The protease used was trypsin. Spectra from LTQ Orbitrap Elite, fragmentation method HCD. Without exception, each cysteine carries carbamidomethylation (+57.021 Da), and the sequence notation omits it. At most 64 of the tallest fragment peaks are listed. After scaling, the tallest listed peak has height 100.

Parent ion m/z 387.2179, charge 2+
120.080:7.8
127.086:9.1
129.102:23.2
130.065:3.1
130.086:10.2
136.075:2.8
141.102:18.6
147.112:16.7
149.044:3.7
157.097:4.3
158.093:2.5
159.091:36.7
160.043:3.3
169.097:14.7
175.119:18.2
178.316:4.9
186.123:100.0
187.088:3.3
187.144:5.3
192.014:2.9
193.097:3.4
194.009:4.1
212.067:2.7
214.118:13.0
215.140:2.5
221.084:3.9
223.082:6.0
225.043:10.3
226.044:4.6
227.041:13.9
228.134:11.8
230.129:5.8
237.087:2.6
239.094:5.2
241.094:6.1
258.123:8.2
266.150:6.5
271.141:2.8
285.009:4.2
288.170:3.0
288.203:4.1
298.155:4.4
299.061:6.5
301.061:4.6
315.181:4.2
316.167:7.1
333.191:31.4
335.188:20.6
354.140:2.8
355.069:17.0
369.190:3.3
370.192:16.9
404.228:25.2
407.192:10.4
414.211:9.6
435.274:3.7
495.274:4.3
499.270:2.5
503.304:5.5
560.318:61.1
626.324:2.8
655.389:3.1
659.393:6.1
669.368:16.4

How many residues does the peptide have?
7 residues.

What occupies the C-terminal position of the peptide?
Residue: lysine (K).

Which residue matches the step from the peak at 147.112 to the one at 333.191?
The match is tryptophan (W): gap 186.079, residue mass 186.079.

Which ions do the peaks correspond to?
y1	147.112
y2	333.191
y3	404.228
y5	560.318
b2	214.118
b3	271.141
y1-H2O	129.102
y1-NH3	130.086
y2-H2O	315.181
y2-NH3	316.167
a2	186.123
internal VG	157.097
internal GVA	228.134
internal AW-CO	230.129
internal AW	258.123
internal GVAW	414.211
imm. W	159.091

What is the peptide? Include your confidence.
NVGVAWK, confident, 99%

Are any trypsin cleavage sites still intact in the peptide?
No, none.

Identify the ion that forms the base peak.
The ion a2 accounts for m/z 186.123: the first 2 residues (NV), charge 1+, minus CO.

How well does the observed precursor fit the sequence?
Error in ppm: -2.5 (calculated m/z 387.2189).

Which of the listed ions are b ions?
b2 and b3.